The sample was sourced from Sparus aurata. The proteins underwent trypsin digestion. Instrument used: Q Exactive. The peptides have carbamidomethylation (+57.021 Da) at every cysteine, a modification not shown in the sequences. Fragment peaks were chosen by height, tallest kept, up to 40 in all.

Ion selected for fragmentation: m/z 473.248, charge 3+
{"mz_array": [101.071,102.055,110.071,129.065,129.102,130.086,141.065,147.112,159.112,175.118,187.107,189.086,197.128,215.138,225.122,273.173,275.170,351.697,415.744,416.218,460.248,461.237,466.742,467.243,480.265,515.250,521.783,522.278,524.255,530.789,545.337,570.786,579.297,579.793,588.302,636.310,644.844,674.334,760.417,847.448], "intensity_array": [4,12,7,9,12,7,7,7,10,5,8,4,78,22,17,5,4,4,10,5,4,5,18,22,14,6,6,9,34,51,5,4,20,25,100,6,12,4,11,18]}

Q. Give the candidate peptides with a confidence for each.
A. ELDTERELREK (prob. 0.99)

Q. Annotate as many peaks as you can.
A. 147.112 [y1], 545.337 [y4], 273.173 [y4(2+)], 415.744 [y6(2+)], 480.265 [y7(2+)], 530.789 [y8(2+)], 588.302 [y9(2+)], 644.844 [y10(2+)], 636.310 [b10(2+)], 129.102 [y1-18], 130.086 [y1-17], 521.783 [y8-18(2+)], 522.278 [y8-17(2+)], 579.297 [y9-18(2+)], 579.793 [y9-17(2+)], 225.122 [b2-18], 102.055 [a1], 215.138 [a2], 467.243 [prec-18(3+)]

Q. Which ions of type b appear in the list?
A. b10.

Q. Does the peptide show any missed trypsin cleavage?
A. Missed cleavage count: 2; located after R6 and R9.